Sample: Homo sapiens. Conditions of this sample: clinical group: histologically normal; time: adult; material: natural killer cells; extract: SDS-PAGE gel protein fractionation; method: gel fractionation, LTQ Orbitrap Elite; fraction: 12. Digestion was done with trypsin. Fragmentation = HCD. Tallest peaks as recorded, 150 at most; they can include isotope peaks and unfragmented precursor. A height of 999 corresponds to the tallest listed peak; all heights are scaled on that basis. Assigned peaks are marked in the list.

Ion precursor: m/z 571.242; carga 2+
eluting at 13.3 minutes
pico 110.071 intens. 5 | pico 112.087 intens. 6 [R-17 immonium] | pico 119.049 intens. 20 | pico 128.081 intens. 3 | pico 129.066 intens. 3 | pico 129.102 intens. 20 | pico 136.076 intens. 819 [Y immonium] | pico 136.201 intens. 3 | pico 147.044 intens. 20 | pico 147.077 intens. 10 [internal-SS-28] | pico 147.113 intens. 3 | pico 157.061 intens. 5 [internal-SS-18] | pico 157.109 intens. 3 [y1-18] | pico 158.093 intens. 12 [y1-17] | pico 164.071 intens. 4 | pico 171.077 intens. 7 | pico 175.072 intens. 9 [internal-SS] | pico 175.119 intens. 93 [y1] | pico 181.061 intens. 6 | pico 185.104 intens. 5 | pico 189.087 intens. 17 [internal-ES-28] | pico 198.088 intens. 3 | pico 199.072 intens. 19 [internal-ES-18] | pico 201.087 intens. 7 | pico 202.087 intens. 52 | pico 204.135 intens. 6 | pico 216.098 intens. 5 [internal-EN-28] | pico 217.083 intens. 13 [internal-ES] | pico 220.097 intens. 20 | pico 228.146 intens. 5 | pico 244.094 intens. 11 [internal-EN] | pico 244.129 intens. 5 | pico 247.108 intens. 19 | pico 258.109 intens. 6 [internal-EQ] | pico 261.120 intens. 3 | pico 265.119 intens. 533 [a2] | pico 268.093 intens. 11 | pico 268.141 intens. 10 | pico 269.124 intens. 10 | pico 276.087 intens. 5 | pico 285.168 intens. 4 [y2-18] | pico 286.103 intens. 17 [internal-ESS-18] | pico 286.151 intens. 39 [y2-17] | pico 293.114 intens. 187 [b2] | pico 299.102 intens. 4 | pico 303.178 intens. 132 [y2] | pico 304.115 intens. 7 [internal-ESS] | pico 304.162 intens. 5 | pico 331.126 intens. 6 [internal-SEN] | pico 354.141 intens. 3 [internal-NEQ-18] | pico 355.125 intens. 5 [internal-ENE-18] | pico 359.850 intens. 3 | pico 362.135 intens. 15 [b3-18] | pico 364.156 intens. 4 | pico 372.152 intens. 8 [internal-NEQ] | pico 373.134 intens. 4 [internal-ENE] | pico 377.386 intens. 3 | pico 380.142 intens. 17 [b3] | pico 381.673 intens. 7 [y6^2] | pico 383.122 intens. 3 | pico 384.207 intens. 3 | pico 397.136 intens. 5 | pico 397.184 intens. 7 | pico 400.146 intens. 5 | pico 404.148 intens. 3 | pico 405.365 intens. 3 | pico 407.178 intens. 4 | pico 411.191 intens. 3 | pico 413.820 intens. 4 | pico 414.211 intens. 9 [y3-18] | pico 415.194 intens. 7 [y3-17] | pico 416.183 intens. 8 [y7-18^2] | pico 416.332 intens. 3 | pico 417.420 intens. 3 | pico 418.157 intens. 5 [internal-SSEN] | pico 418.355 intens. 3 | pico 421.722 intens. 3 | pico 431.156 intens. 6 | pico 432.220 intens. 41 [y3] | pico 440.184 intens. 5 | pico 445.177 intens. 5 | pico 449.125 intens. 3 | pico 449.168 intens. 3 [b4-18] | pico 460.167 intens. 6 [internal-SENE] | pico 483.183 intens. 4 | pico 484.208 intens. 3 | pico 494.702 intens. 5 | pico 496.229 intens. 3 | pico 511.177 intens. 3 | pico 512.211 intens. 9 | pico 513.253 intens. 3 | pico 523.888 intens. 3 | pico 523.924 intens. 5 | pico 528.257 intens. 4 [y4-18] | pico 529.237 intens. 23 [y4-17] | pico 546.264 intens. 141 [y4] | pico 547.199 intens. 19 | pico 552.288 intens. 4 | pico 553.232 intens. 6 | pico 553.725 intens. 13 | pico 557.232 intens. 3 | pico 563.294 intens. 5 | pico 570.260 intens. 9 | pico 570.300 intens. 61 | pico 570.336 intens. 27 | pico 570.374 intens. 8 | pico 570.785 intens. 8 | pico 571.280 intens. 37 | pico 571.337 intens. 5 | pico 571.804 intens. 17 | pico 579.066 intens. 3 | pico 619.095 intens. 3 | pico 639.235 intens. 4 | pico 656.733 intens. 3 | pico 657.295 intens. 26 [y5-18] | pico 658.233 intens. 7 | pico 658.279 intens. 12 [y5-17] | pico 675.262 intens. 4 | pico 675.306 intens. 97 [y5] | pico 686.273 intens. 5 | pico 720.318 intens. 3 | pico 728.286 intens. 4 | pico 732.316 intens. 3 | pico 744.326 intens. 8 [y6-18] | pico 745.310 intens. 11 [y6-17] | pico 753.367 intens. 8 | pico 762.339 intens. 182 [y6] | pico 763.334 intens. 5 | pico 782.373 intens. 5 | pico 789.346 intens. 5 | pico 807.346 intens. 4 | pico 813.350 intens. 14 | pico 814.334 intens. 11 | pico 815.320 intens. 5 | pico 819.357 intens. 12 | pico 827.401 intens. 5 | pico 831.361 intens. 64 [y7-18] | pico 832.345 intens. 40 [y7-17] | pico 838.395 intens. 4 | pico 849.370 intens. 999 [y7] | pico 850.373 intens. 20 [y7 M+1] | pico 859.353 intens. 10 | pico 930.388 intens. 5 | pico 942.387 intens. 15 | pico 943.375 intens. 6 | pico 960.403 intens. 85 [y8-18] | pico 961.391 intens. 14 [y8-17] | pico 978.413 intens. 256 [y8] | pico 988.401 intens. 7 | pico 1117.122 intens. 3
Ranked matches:
1) YESSENEQR | 99%
Mods: none; Intensity explained: 84%